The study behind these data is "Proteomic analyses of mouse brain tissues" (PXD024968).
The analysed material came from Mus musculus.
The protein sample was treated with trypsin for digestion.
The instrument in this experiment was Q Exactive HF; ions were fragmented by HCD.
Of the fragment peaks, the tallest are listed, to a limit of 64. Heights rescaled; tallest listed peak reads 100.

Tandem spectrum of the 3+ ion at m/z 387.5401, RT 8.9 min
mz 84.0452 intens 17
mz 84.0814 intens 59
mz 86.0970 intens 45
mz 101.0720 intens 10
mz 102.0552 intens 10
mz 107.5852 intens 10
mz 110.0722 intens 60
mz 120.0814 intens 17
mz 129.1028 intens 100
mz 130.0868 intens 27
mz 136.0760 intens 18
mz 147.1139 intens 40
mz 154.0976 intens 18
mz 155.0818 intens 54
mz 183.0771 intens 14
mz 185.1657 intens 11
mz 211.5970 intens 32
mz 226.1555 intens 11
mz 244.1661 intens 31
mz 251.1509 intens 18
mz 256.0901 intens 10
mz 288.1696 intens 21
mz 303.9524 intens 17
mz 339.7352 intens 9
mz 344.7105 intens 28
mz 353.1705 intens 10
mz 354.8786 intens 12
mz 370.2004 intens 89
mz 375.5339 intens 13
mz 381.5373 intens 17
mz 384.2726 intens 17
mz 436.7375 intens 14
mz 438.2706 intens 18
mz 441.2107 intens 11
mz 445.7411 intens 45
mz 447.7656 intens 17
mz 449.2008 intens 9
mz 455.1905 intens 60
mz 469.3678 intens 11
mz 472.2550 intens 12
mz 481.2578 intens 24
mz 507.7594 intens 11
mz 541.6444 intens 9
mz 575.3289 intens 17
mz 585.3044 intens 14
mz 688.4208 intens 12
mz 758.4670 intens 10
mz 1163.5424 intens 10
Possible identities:
- QAASDIHYKK, 99%
Modified residues: none
Precursor error: -0.1 ppm
Explained intensity: 61%
Cleavages seen: 6 of 9
Source protein: Nebulin (Neb, A0A571BF58)
Residues: 1076-1085
Neutral mass: 1159.598 Da
Stretches of unproven order: Q1-A2, S4-D5, Y8-K9
Fragment annotation: 84.0452 (Imm-Q-NH3) | 84.0814 (Imm-K-NH3) | 86.0970 (Imm-L/I) | 101.0720 (a1+) | 110.0722 (Imm-H) | 129.1028 (y1-H2O+) | 130.0868 (y1-NH3+) | 136.0760 (Imm-Y) | 147.1139 (y1+) | 183.0771 (b2-NH3+) | 251.1509 (int IH) | 288.1696 (y4++) | 344.7105 (y5++) | 353.1705 (b7-H2O++) | 381.5373 (precursor-H2O+++) | 436.7375 (y7-H2O++) | 438.2706 (y3+) | 445.7411 (y7++) | 455.1905 (b5-H2O+) | 472.2550 (y8-H2O++) | 481.2578 (y8++) | 507.7594 (b9++) | 575.3289 (y4+) | 688.4208 (y5+)